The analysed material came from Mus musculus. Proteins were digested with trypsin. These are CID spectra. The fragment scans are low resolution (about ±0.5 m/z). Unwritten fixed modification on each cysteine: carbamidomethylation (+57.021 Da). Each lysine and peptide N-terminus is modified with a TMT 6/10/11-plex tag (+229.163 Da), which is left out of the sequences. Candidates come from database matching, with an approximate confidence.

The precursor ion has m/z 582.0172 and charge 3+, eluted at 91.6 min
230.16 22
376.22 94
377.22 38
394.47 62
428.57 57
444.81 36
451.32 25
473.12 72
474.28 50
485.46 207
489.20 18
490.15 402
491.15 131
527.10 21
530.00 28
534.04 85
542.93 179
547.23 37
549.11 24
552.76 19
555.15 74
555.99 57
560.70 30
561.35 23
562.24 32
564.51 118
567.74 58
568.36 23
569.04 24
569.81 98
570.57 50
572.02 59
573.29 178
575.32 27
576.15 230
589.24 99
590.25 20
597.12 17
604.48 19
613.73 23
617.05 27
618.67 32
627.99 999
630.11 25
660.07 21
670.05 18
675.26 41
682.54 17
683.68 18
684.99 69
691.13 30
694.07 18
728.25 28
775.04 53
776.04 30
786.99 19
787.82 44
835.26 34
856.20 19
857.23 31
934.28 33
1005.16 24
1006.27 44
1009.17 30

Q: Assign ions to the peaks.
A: [(376.22, "y1"), (490.15, "y2"), (589.24, "y3"), (444.81, "y6^2+"), (728.25, "b5"), (485.46, "b7^2+"), (542.93, "b8^2+"), (627.99, "b10^2+"), (569.81, "b9-18^2+ or b9-17^2+"), (576.15, "precursor-18^3+"), (491.15, "y2 isotope"), (590.25, "y3 isotope")]

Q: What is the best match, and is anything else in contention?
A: ASLQVQLDAVNK, 99%

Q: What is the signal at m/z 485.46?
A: The ion at m/z 485.46 is b7^2+, corresponding to the first 7 residues (ASLQVQL), charge 2+.

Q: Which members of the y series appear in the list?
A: y1, y2, y3 and y6.